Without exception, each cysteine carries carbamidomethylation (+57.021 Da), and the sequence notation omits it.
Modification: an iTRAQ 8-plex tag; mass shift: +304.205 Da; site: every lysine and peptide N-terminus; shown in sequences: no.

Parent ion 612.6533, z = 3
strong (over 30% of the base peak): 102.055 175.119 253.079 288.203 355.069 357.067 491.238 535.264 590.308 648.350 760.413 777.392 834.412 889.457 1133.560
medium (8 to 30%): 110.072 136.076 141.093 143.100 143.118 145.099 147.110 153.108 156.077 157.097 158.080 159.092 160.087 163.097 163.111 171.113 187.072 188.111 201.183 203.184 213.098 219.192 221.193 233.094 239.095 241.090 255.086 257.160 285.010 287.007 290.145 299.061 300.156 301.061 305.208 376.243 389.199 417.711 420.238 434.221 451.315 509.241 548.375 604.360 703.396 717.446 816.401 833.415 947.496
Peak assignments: 175.12 = y1; 434.22 = y3; 491.24 = y4; 590.31 = y5; 703.40 = y6; 760.41 = y7; 889.46 = y8; 420.24 = b1; 535.26 = b2; 648.35 = b3; 777.39 = b4; 834.41 = b5; 947.50 = b6; 1133.56 = b8; 257.16 = y2-NH3; 816.40 = b5-H2O; 143.12 = GL-CO internal; 157.10 = VG internal; 171.11 = GL internal; 187.07 = EG internal; 300.16 = LEG internal; 102.06 = imm(E)
Proposed peptide: DDLEGLEGLVGCVR
P(correct): 99%
Alternatives: none found
Mass error: -1.1 ppm
Explained intensity: 51%
Cleavages seen: 12 of 13
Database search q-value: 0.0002
Species: Penaeus vannamei
Observed mass: 1834.938 Da

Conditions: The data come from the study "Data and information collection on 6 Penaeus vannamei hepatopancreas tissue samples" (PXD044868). The biological source of the sample is Penaeus vannamei. Conditions of this sample: material: hepatopancreas; treatment: white spot syndrome virus infection; time: 12 h post infection. The proteins underwent trypsin digestion. Instrument for these spectra: Q Exactive HF.